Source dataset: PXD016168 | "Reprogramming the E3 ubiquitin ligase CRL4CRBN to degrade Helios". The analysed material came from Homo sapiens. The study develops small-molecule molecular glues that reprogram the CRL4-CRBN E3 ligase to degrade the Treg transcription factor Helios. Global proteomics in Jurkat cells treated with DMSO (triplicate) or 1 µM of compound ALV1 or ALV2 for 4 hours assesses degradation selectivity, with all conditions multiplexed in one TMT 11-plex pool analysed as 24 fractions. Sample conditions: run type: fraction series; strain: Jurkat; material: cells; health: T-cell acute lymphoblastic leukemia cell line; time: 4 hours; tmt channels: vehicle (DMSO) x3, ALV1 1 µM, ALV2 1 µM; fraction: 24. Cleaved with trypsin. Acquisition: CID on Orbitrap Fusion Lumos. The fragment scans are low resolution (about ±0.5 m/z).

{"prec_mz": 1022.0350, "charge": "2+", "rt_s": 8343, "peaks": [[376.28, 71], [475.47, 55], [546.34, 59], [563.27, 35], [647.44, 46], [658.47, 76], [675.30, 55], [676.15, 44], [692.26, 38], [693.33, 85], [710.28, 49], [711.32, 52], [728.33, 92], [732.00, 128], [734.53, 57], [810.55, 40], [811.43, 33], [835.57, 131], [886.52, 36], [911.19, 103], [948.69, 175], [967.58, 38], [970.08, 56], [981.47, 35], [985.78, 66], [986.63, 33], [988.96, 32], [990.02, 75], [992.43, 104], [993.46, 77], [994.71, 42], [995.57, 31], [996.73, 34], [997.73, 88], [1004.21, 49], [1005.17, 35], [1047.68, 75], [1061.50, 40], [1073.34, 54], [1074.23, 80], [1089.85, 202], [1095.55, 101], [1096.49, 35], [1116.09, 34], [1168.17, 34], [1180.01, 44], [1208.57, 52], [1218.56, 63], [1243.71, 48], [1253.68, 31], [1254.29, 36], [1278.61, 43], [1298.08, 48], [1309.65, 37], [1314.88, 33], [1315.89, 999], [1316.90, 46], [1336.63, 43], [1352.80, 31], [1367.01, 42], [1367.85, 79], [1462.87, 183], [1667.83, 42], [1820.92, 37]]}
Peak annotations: {"376.28": "y1", "475.47": "y2", "546.34": "y3", "647.44": "y4", "734.53": "y5", "835.57": "y6", "948.69": "y7", "1047.68": "y8", "1315.89": "y11", "658.47": "y11^2+", "1462.87": "y12", "732.00": "y12^2+", "728.33": "b6", "1095.55": "b10", "1208.57": "b11", "1309.65": "b12", "1667.83": "b16", "563.27": "b5-H2O", "710.28": "b6-H2O", "711.32": "b6-NH3", "1096.49": "b10 13C", "1316.90": "y11 13C"}
Putative peptide: NESSYFPGNVLTSTAVK(tmt)
Confidence: almost certain, 99%
Calculated mass: 2042.0523 Da | Precursor error: +1.5 ppm | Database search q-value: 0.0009 | Source protein: RecQ-like DNA helicase BLM (BLM, P54132) | Residues: 515-531 | Precursor neutral mass: 2042.055 Da